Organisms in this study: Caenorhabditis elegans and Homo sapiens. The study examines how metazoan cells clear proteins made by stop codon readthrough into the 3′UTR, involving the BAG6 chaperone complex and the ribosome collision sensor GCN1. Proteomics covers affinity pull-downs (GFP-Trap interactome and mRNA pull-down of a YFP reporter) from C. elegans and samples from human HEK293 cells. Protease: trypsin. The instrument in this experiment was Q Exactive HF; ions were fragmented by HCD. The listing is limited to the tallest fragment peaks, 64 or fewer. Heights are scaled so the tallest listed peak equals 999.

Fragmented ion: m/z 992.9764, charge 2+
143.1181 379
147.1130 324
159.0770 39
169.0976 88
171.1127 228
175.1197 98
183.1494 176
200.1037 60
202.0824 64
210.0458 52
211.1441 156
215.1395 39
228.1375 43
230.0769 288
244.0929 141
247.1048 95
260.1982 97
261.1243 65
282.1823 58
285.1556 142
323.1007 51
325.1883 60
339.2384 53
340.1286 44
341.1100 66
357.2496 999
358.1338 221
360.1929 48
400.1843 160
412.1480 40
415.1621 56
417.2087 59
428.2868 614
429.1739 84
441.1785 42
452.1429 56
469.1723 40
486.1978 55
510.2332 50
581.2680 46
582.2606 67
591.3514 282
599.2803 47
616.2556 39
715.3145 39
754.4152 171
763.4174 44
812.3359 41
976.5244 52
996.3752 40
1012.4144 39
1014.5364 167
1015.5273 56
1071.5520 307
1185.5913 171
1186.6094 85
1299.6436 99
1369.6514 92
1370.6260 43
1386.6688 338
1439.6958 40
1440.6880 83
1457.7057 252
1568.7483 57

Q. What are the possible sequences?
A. GINDQASNNGPYYYAPIK, 0.99

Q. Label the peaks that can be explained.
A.
357.2496 → y(3)+
428.2868 → y(4)+
143.1181 → a(2)+
1386.6688 → y(12)+
147.1130 → y(1)+
1071.5520 → y(9)+
230.0769 → int(ND)
591.3514 → y(5)+
1457.7057 → y(13)+
171.1127 → b(2)+
358.1338 → int(NDQ)
183.1494 → int(PI-CO)
1185.5913 → y(10)+
754.4152 → y(6)+
1014.5364 → y(8)+
400.1843 → b(4)+
211.1441 → int(PI)
285.1556 → b(3)+
244.0929 → int(DQ)
1299.6436 → y(11)+
260.1982 → y(2)+
1369.6514 → y(12)-NH3+
169.0976 → int(AP)
429.1739 → int(NDQA)
1440.6880 → y(13)-NH3+
261.1243 → int(PY)
202.0824 → int(SN)
200.1037 → int(QA)
282.1823 → int(API)
1568.7483 → y(14)-NH3+
339.2384 → y(3)-H2O+
510.2332 → b(5)-H2O+
599.2803 → b(6)+
581.2680 → b(6)-H2O+
1439.6958 → y(13)-H2O+
159.0770 → int(AS)

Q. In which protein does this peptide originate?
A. Cystatin cpi-2 (cpi-2, G5ECM9, Caenorhabditis elegans), residues 46 to 63.